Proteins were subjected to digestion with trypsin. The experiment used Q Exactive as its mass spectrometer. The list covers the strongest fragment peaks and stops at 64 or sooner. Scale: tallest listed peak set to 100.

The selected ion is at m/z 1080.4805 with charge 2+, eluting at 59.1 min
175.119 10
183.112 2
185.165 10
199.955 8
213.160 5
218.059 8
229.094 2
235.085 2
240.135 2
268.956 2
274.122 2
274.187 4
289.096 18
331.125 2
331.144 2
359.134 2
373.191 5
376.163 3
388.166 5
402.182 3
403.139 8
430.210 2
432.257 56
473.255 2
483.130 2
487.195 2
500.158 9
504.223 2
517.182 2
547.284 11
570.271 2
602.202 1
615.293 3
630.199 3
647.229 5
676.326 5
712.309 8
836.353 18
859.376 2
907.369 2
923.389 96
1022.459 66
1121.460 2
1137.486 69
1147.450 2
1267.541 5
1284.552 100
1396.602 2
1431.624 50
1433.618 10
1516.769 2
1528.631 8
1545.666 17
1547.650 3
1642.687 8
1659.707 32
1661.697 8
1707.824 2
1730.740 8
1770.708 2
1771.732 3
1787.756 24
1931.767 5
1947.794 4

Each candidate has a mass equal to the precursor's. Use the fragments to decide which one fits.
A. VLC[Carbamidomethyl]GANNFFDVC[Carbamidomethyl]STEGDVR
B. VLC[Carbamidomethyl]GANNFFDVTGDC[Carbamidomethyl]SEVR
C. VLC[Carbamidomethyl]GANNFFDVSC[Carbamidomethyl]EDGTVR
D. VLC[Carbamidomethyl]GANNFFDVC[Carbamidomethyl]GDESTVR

VLC[Carbamidomethyl]GANNFFDVSC[Carbamidomethyl]EDGTVR, labeled C. For the b and y ions, the match counts are 18 for A, 16 for B, 20 for C and 16 for D.

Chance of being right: 99%
What each peak is: 175.119 [y1] | 185.165 [a2] | 213.160 [b2] | 218.059 [int(C[Carbamidomethyl]G)] | 229.094 [int(NN)] | 274.122 [int(LC[Carbamidomethyl])] | 274.187 [y2] | 289.096 [int(C[Carbamidomethyl]GA)] | 331.144 [int(LC[Carbamidomethyl]G)] | 373.191 [b3] | 376.163 [int(NNF)] | 402.182 [int(LC[Carbamidomethyl]GA)] | 403.139 [int(C[Carbamidomethyl]GAN)] | 430.210 [b4] | 432.257 [y4] | 547.284 [y5] | 615.293 [b6] | 676.326 [y6] | 712.309 [b7-NH3] | 836.353 [y7] | 859.376 [b8-NH3] | 923.389 [y8] | 1022.459 [y9] | 1137.486 [y10] | 1284.552 [y11] | 1431.624 [y12] | 1528.631 [y13-NH3] | 1545.666 [y13] | 1642.687 [y14-NH3] | 1659.707 [y14] | 1730.740 [y15] | 1787.756 [y16] | 1947.794 [y17]